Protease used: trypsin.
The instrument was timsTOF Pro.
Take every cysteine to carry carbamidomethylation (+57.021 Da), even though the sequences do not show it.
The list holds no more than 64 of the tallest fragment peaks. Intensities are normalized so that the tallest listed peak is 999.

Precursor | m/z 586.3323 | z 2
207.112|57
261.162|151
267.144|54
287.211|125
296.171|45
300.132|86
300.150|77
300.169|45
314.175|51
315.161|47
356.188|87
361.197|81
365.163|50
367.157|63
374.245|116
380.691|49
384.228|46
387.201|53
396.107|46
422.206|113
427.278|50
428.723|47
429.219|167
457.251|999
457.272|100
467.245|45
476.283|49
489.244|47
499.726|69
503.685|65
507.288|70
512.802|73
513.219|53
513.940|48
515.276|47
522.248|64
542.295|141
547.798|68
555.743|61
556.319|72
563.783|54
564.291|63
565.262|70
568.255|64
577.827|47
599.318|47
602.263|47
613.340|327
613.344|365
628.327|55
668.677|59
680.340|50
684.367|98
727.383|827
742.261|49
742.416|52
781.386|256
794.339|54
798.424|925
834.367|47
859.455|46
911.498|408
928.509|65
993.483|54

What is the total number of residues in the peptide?
11 residues in total.

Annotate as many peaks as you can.
y4 (457.251) | y5 +V (556.319) | y6 +G (613.340) | y7 +N (727.383) | y8 +A (798.424) | y9 +I (911.498) | y10^2 +L (512.802) | b2 +FL (261.162) | b3 +I (374.245) | y8-NH3 (781.386) | b4-H2O (427.278) | b5-NH3 (542.295) | b6-NH3 (599.318) | p-NH3^2 (577.827)

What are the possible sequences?
FLIANGVPANR 0.99

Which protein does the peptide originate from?
OmpA family protein (BruAb1_1699, Q57BG6), residues 299 to 309.